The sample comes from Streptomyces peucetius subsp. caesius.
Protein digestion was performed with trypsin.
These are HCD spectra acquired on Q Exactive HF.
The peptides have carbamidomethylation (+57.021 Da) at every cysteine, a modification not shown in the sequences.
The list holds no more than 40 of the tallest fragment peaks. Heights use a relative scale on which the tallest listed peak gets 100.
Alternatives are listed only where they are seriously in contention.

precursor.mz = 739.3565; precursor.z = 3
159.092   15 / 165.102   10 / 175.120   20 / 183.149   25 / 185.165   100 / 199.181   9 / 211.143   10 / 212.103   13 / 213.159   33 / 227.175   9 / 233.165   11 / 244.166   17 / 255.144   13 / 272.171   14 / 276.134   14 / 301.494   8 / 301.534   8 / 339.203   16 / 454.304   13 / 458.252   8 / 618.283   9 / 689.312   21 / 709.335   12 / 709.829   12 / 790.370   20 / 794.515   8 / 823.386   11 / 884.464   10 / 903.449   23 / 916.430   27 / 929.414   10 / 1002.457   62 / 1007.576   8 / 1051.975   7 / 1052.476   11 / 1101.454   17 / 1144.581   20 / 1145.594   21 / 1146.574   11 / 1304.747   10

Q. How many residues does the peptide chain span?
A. It has 19 residues.

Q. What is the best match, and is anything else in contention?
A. LVGDWIDRDAGDLTACWPR
Reliability: 99%
Other candidates: none

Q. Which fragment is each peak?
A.
185.165 → a_2
1002.457 → y_17²⁺
213.159 → b_2
916.430 → y_15²⁺
903.449 → y_7
689.312 → y_5
790.370 → y_6
175.120 → y_1
159.092 → imm W
272.171 → y_2
255.144 → y_2-NH3
709.335 → y_12²⁺
823.386 → y_14²⁺
1052.476 → y_18²⁺ iso1
618.283 → y_4
458.252 → y_3
1051.975 → y_18²⁺

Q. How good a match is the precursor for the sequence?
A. Error -0.2 ppm vs. calculated m/z 739.3566.